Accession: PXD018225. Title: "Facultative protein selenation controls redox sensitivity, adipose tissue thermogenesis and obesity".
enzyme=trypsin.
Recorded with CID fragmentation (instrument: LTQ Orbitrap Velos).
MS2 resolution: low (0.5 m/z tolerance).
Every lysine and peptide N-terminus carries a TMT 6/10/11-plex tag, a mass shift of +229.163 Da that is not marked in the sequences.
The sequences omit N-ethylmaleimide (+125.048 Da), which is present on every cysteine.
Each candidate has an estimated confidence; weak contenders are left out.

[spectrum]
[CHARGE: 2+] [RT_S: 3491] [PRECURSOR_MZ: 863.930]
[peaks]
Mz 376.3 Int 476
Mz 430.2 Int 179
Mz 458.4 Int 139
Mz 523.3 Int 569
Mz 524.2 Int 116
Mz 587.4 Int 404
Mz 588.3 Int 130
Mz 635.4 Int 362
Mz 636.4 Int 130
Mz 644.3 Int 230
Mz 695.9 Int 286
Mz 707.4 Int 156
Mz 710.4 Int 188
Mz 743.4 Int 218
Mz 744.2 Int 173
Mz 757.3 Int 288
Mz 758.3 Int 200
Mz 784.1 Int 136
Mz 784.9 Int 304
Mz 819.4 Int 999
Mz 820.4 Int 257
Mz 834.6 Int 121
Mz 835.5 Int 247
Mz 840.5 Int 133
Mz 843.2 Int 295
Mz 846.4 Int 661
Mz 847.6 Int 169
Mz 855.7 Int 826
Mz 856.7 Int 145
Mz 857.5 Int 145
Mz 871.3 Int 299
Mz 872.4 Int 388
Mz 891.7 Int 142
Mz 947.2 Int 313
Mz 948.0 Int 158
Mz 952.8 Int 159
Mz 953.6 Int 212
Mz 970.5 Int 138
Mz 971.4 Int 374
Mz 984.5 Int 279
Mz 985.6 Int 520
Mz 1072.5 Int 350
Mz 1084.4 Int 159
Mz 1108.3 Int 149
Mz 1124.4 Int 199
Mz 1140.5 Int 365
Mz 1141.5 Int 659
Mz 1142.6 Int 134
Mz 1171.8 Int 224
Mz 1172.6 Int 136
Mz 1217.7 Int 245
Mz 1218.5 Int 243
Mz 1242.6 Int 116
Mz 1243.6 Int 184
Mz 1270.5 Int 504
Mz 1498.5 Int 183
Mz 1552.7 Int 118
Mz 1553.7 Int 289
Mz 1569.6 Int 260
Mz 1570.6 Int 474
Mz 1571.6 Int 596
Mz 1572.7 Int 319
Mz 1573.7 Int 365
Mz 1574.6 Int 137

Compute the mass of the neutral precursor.
With 1.00728 as the proton mass, (m/z − 1.00728) × 2 = 1725.845 Da.

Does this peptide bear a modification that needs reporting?
No reportable modification.

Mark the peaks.
855.7 = prec-17^2+; 587.4 = b2; 1140.5 = y10; 635.4 = y11^2+; 871.3 = b5; 757.3 = b4; 984.5 = b6; 644.3 = b3; 743.4 = y6; 430.2 = a1; 458.4 = b1; 970.5 = y8; 588.3 = b2 13C; 1552.7 = b11; 1242.6 = b9

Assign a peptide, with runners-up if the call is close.
1. CEGINISGNFYR 0.99

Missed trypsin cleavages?
No missed cleavages.

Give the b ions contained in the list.
b1, b2, b3, b4, b5, b6, b9 and b11.